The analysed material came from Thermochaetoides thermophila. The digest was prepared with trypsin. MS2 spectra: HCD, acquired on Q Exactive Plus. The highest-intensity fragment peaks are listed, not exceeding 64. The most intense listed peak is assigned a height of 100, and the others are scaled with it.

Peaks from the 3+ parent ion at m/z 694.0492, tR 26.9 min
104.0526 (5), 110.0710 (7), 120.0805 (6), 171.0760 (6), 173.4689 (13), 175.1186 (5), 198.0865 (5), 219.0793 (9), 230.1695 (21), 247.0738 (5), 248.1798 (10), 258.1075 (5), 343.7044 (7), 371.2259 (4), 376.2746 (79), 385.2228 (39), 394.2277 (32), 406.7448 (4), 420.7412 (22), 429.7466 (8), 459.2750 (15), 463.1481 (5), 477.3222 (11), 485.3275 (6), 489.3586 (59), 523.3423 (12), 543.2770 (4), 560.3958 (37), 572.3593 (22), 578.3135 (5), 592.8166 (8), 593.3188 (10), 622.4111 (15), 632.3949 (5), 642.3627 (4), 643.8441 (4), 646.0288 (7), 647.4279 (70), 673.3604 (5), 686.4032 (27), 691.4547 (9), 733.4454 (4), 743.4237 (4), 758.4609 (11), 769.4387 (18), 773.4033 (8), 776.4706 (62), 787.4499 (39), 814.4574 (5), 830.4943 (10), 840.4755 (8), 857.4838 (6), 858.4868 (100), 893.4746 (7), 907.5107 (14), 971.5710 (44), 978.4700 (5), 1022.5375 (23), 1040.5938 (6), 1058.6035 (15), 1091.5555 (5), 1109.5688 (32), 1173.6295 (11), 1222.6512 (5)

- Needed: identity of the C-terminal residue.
  Lysine, i.e. K.

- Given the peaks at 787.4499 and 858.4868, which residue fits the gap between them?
  That is a gap of 71.0369, so it matches alanine (A) (residue mass 71.0371).

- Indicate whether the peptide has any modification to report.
  Yes, report a TMT 6/10/11-plex tag on the N-terminus, deamidation on N9 and a TMT 6/10/11-plex tag on K15.

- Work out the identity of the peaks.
  y1 = 376.2746; y2 = 489.3586; y3 = 560.3958; y4 = 647.4279; y5 = 776.4706; y6 = 907.5107; y7 = 1022.5375; y8 = 1109.5688; y9 = 1222.6512; b2 = 459.2750; b3 = 572.3593; b4 = 686.4032; b5 = 787.4499; b6 = 858.4868; b7 = 971.5710; b8 = 1058.6035; b9 = 1173.6295; y5-H2O = 758.4609; y8-H2O = 1091.5555; b5-H2O = 769.4387; b6-H2O = 840.4755; b8-H2O = 1040.5938; a6 = 830.4943; int(N[Deamidated]M-CO) = 219.0793; int(N[Deamidated]M) = 247.0738; int(SN[Deamidated]ME) = 463.1481; M immonium = 104.0526; tag ion = 230.1695

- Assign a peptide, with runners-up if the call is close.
  [TMT6plex]-TQLNTALSN[Deamidated]MESALK[TMT6plex]
P(correct): 0.99
Close rivals: none

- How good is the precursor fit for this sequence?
  Against the calculated m/z of 694.0502, the error is -1.4 ppm.